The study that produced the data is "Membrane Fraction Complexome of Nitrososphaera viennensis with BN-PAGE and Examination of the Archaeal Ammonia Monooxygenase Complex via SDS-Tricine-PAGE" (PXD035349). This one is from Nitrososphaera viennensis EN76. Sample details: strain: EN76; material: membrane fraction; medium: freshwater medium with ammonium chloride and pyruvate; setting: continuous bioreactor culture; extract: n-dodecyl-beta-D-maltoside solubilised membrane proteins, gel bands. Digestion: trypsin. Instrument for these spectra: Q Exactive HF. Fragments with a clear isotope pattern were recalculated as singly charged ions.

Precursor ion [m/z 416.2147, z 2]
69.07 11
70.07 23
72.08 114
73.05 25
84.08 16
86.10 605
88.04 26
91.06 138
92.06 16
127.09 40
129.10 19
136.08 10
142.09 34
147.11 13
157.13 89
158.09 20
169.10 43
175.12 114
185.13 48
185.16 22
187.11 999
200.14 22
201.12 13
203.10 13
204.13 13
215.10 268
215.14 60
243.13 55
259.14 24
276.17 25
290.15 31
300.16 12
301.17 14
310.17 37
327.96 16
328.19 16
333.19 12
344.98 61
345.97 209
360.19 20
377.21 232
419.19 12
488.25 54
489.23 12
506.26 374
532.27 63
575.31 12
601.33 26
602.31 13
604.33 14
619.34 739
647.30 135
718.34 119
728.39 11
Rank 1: IADLEDR
Probability: 0.95
Monoisotopic mass: 830.4134 Da
Precursor mass error: +1.7 ppm
Matched intensity: 25%
Cleavages seen: 6 of 6
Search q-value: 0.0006
Taxon: Nitrososphaera viennensis
Precursor neutral mass: 830.415 Da
Cleavage: one end was not made by the enzyme
Order not shown by the fragments: none
Peaks accounted for: 175.12: y1, 290.15: y2, 419.19: y3, 532.27: y4, 647.30: y5, 718.34: y6, 185.13: b2, 300.16: b3, 158.09: y1-NH3, 157.13: a2, 86.10: imm(L/I), 88.04: imm(D)